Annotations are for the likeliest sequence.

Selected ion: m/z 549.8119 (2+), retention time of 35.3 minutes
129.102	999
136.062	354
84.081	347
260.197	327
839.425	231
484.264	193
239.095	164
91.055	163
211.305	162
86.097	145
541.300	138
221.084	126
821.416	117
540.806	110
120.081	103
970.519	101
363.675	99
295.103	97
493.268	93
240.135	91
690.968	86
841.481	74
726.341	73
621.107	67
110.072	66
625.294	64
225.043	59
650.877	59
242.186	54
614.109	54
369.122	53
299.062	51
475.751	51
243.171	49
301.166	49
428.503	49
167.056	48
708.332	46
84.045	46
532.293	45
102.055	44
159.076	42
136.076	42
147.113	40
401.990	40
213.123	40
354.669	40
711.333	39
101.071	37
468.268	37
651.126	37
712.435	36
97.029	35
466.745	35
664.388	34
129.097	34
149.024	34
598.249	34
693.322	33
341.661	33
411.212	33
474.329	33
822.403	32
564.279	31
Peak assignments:
260.20  y2
474.33  y4
712.44  y6
841.48  y7
970.52  y8
625.29  b5
726.34  b6
363.68  b6^2
839.43  b7
484.26  b8^2
242.19  y2-H2O
243.17  y2-NH3
240.14  b2-H2O
708.33  b6-H2O
354.67  b6-H2O^2
821.42  b7-H2O
822.40  b7-NH3
411.21  b7-H2O^2
475.75  b8-NH3^2
540.81  precursor-H2O^2
541.30  precursor-NH3^2
84.05  E-H2O immonium
84.08  K-NH3 immonium
86.10  L/I immonium
102.06  E immonium
110.07  H immonium
Peptide: KEETHTIKL
Match probability: 99%
Competing matches: nothing close
Formula: C48H83N13O16; Theoretical neutral mass: 1097.6081 Da; Precursor error: +1.1 ppm; Share of listed intensity explained: 43%; Cleavages seen: 7 of 8; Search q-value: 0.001; Source protein: Zinc finger protein 287 (ZNF287, Q9HBT7); Residues: 258-266; Taxon: Homo sapiens; Precursor neutral mass: 1097.609 Da

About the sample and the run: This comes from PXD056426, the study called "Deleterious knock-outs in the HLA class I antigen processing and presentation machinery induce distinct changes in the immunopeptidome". The analysed material came from Homo sapiens. Sample details: strain: HAP1; material: cultured cells; extract: HLA class I immunopeptides (W6/32 immunoprecipitation). Enzyme field: none; sample not digested. The fragmentation method was HCD, and the measurements were made on Q Exactive HF.